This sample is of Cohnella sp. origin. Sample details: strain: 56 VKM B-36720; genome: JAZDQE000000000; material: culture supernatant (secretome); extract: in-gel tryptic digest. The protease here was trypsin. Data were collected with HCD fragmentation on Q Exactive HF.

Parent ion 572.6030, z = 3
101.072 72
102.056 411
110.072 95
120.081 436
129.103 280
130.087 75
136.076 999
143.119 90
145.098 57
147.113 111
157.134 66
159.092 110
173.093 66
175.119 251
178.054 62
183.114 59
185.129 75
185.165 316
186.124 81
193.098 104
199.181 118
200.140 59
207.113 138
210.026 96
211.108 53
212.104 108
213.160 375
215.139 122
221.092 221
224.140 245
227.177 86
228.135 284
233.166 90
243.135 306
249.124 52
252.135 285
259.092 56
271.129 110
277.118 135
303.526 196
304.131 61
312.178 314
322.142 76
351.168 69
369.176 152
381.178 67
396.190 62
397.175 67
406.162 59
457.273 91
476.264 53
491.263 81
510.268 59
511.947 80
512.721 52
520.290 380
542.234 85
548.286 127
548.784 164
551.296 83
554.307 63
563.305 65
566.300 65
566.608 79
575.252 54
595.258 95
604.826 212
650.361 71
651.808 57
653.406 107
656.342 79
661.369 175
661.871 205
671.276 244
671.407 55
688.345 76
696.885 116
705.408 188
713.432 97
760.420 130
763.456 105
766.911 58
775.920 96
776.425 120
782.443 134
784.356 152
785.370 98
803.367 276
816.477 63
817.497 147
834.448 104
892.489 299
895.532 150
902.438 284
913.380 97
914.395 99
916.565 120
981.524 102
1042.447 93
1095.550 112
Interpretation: QDGIIFEEIEDDHR
Confidence in the match: very high, 99%
Modifications: none
Chemical formula: C73H110N20O28
Share of listed intensity explained: 18%
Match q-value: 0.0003
Protein: DNA-binding Lrp family transcriptional regulator (DFP98_11884, A0A3D9IXL5)
Residues whose order the peaks leave open: Q1-I4
Fragment assignments: 101.072 a1 | 102.056 Imm-E | 110.072 Imm-H | 120.081 Imm-F | 175.119 y1 | 312.178 y2 | 396.190 b4-H2O | 397.175 b4-NH3 | 512.721 y8-H2O^2 | 542.234 y4 | 595.258 y9^2 | 651.808 y10^2 | 656.342 b6-H2O | 671.276 y5 | 784.356 y6 | 1042.447 y8